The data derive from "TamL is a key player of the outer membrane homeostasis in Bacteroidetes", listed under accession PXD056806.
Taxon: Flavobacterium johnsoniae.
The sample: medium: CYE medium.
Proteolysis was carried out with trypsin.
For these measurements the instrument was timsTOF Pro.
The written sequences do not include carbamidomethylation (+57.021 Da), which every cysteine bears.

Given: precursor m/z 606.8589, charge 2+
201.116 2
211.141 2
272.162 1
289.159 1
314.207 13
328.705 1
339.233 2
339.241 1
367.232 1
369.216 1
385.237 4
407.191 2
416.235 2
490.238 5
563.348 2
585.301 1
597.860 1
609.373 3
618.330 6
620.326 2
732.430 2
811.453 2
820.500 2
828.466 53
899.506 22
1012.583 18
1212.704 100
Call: SLIAPIKNSGGR (0.99)
Modifications: none
Cleavages seen: 7 of 11
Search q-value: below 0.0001
Residues the ladder does not order: P5-I6, N8-S9, G10-R12
Assignments: 289.16 = y3; 490.24 = y5; 618.33 = y6; 828.47 = y8; 899.51 = y9; 1012.58 = y10; 563.35 = y11(2+); 314.21 = b3; 385.24 = b4; 811.45 = y8-17; 367.23 = b4-18; 820.50 = b8-17; 597.86 = precursor-18(2+); 1212.70 = precursor